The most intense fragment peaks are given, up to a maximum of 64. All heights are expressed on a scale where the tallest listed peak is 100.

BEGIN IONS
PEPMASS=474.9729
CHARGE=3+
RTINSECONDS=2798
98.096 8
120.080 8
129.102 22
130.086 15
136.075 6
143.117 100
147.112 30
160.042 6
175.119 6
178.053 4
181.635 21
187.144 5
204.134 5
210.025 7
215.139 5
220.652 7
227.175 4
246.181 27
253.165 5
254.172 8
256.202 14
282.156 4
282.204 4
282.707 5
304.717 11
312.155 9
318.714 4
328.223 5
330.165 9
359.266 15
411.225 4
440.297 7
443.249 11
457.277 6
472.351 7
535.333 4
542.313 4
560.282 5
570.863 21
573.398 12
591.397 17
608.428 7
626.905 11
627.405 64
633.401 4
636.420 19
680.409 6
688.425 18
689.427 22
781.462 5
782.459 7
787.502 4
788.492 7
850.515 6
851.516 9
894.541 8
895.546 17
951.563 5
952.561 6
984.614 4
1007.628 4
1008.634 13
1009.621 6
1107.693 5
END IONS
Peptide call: [Carbamidomethyl]-LLRPVVDTILVK
Confidence: moderate, 70%
Other contenders: something else, very low, 30%
Fragment ions: 129.10 (y1-H2O) | 130.09 (y1-NH3) | 143.12 (a1) | 147.11 (y1) | 187.14 (internal TI-CO) | 215.14 (internal TI) | 220.65 (b3++) | 227.18 (internal IL) | 246.18 (y2) | 256.20 (a2) | 312.16 (internal DTI-H2O) | 318.71 (b5++) | 328.22 (internal TIL) | 330.17 (internal DTI) | 359.27 (y3) | 411.23 (internal PVVD) | 440.30 (b3) | 443.25 (internal DTIL) | 472.35 (y4) | 573.40 (y5) | 608.43 (a5) | 626.91 (y11++) | 636.42 (b5) | 688.43 (y6) | 850.52 (b7) | 951.56 (b8)

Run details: This one is from Mus musculus. Recorded for this sample: material: keratinocytes; genotype: Cre-inducible TurboID-MAP3K1 transgenic. Digestion: trypsin. How were the spectra acquired? On Orbitrap Eclipse, using HCD.